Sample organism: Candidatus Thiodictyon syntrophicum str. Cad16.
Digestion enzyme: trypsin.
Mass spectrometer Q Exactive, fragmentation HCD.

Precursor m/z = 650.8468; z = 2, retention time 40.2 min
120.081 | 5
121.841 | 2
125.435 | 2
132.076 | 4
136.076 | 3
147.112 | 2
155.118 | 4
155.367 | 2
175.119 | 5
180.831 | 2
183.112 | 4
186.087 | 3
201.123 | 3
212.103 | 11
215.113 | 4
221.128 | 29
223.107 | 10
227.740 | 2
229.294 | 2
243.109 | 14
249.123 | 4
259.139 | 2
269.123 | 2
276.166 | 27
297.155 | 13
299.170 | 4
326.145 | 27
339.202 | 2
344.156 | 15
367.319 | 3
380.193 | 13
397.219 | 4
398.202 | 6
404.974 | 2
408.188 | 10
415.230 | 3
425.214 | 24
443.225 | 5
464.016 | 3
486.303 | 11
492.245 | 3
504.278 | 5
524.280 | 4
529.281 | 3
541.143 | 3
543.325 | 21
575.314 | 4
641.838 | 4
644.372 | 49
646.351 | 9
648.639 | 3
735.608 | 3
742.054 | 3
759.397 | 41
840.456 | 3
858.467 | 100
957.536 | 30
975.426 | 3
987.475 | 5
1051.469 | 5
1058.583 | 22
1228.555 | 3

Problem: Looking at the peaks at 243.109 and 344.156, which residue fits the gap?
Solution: Gap: 101.047 | Match: threonine (T) | Residue mass: 101.048

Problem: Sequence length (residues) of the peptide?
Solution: Peptide length = 13 residues.

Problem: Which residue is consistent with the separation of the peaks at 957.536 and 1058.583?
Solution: Between the peaks lies a gap of 101.047, matching threonine (T), for which the residue mass is 101.048.

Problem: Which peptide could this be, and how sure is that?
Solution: GGQTVVDTGPLTR
Match probability: 0.99

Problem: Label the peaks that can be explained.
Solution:
175.119: y1+
276.166: y2+
486.303: y4+
543.325: y5+
644.372: y6+
759.397: y7+
858.467: y8+
957.536: y9+
1058.583: y10+
243.109: b3+
344.156: b4+
443.225: b5+
259.139: y2-NH3+
840.456: y8-H2O+
326.145: b4-H2O+
425.214: b5-H2O+
524.280: b6-H2O+
215.113: a3+
415.230: a5+
641.838: prec-H2O++
183.112: int TV-H2O
186.087: int GQ
201.123: int TV
Apparently also in the isolation window: TFEEM[+15.9949]AALDTR/2 at m/z 650.30, with b2+ 249.123, y4+ 504.278, y5+ 575.314, y6+ 646.351, y9+ 1051.469